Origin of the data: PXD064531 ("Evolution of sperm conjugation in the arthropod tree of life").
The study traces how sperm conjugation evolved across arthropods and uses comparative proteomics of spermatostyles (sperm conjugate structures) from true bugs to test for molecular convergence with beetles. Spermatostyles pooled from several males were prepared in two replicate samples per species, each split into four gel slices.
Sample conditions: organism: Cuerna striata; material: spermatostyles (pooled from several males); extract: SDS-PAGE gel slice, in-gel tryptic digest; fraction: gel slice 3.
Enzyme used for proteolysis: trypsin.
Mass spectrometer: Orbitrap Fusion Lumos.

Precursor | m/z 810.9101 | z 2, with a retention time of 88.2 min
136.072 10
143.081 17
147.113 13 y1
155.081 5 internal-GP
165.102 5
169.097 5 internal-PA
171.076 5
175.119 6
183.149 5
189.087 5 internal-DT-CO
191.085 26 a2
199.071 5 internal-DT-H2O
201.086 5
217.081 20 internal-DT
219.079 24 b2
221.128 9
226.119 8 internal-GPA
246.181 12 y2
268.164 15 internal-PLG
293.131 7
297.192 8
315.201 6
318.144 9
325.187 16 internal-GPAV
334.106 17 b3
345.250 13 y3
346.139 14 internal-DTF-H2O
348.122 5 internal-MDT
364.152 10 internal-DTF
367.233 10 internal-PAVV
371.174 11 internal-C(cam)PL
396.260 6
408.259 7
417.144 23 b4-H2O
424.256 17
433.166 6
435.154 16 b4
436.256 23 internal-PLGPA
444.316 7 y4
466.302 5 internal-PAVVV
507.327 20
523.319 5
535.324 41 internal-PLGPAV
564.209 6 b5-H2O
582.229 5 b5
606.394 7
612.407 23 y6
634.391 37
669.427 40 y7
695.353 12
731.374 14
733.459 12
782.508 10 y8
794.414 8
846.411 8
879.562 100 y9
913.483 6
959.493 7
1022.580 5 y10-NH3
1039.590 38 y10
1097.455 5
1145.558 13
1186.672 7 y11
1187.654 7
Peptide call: SMDTFC(cam)PLGPAVVVK
How sure: 99%
Mods: carbamidomethylation on C6; Chemical formula: C72H117N17O21S2; Calculated mass: 1619.8051 Da; Precursor error: +0.3 ppm; Matched intensity: 67%; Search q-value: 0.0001; Protein match: Fumarylacetoacetase-like C-terminal domain-containing protein (g.39909, A0A1B6GRW8); Residues: 242-256; Measured neutral mass: 1619.806 Da